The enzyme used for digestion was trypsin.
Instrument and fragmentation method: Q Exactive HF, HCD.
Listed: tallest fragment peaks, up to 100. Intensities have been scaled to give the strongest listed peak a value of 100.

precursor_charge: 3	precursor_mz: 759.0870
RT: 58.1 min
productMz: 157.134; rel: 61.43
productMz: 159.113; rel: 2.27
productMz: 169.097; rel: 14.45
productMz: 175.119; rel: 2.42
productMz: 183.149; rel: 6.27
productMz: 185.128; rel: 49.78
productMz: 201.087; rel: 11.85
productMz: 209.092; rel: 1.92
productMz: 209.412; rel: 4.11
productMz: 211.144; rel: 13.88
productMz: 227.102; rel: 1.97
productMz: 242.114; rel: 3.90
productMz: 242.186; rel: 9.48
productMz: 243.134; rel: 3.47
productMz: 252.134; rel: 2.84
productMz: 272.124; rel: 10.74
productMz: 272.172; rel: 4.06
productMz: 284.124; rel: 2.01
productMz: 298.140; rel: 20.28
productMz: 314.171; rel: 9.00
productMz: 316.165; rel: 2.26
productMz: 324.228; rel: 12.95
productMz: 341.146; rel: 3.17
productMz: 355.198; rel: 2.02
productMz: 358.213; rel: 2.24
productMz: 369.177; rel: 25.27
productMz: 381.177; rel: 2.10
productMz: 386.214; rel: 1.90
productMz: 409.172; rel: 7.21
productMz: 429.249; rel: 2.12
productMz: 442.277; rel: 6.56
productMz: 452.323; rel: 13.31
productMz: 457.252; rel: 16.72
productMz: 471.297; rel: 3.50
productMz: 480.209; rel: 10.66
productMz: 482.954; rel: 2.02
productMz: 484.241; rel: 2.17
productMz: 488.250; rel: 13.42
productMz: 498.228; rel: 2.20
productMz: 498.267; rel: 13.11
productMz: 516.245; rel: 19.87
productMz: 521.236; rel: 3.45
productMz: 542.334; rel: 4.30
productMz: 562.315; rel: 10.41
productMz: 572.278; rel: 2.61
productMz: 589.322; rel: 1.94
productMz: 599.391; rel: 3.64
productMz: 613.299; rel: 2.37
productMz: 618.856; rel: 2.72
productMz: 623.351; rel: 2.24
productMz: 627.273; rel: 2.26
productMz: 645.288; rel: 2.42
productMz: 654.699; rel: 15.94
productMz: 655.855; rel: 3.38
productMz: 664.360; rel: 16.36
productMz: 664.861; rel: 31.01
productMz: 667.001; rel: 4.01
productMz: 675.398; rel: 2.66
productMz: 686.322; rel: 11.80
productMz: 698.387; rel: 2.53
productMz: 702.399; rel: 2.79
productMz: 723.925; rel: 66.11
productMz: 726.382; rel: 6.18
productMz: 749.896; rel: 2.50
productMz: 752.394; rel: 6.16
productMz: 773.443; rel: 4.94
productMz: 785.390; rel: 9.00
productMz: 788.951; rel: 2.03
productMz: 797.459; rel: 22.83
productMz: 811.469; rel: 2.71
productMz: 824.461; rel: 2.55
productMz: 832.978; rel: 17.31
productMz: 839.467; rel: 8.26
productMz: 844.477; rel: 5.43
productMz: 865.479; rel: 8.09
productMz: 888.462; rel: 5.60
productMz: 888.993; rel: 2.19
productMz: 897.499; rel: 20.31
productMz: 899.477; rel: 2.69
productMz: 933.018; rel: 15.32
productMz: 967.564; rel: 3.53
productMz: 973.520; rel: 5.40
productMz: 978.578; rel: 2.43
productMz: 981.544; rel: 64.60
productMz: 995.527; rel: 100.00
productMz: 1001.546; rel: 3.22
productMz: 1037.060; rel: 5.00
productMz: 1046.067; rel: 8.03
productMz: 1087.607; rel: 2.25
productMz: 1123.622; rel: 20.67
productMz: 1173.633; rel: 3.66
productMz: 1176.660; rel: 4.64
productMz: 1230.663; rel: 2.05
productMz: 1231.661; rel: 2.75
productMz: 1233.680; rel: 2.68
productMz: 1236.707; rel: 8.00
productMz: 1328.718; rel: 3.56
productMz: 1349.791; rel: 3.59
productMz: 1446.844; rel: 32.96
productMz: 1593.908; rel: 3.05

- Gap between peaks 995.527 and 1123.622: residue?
  Taking the difference yields 128.095, in agreement with lysine (K), residue mass 128.095.

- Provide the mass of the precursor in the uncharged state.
  Mass (neutral) 2274.239 Da, computed as (m/z − 1.00728) × 3.

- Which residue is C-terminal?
  R, arginine.

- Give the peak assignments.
  175.119 = y1 +R, 272.172 = y2 +P, 386.214 = y3 +N, 457.252 = y4 +A, 572.278 = y5 +D, 686.322 = y6 +N, 785.390 = y7 +V, 995.527 = y9 +PL, 498.267 = y9^2+, 1123.622 = y10 +K, 562.315 = y10^2+, 1236.707 = y11 +L, 618.856 = y11^2+, 1349.791 = y12 +L, 675.398 = y12^2+, 1446.844 = y13 +P, 723.925 = y13^2+, 1593.908 = y14 +F, 797.459 = y14^2+, 832.978 = y15^2+ +A, 897.499 = y16^2+ +E, 933.018 = y17^2+ +A, 981.544 = y18^2+ +P, 654.699 = y18^3+, 1046.067 = y19^2+ +E, 185.128 = b2 +AL, 314.171 = b3 +E, 788.951 = y14-NH3^2+, 824.461 = y15-NH3^2+, 888.993 = y16-NH3^2+, 1037.060 = y19-H2O^2+, 157.134 = a2, 169.097 = PA internal, 183.149 = PL-CO internal, 201.087 = AE internal, 209.092 = EP-H2O internal, 211.144 = PL internal, 227.102 = EP internal, 242.186 = LK internal, 243.134 = LE internal, 272.124 = AEA internal, 298.140 = EPA internal, 316.165 = AFP internal, 324.228 = PLL internal, 358.213 = FPL internal, 369.177 = PAEA internal, 429.249 = AFPL internal, 452.323 = PLLK internal, 471.297 = FPLL internal, 516.245 = PAEAF internal, 613.299 = PAEAFP internal

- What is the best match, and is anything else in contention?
  ALEPAEAFPLLKPLVNDANPR
Certainty: 99%
Looks chimeric with: SVC(cam)EPMQTGITAIDAM(ox)IPIGR, charge 3, m/z 759.38; its peaks: 442.277 = y4, 702.399 = y6, 888.462 = y8, 1001.546 = y9, 1173.633 = y11